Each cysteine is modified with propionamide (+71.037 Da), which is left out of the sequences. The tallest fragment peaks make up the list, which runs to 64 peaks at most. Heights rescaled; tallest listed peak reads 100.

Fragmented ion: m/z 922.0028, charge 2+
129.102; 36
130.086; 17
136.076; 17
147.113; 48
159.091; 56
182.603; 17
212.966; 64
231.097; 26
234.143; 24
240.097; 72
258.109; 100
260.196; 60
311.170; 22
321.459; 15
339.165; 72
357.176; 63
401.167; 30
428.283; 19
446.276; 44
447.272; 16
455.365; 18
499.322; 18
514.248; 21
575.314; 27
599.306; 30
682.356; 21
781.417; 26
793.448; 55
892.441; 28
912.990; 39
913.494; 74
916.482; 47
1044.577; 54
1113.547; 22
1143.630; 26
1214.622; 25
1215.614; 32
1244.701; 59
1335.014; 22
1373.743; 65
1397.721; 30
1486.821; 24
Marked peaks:
147.113 → y1
260.196 → y2
446.276 → y3
575.314 → y4
916.482 → y7
1044.577 → y8
1143.630 → y9
1244.701 → y10
1373.743 → y11
1486.821 → y12
793.448 → y13²⁺
258.109 → b2
357.176 → b3
599.306 → b5
1397.721 → b12
129.102 → y1-H2O
130.086 → y1-NH3
240.097 → b2-H2O
339.165 → b3-H2O
781.417 → b7-H2O
912.990 → prec-H2O²⁺
913.494 → prec-NH3²⁺
231.097 → int ET
159.091 → W immonium
Best hit: EQVLETVKNNIEWLK
Est. probability: 99%
Modifications: none | Formula: C83H135N21O26 | Calculated monoisotopic mass: 1841.9887 Da | Bond coverage: 11 of 14 | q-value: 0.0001 | Protein: Glutamyl aminopeptidase (ENPEP, Q32LQ0) | Species: Bos taurus | Order taken from the database: E1-Q2, N9-I11

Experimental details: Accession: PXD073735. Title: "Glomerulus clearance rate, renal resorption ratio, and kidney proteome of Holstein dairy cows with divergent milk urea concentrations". Sample organism: Bos taurus. Sample details: strain: German Holstein; material: kidney cortex and medulla; medium: total mixed ration, 15% crude protein. Proteolytic enzyme: trypsin. The mass spectrometer used for acquisition was Q Exactive HF.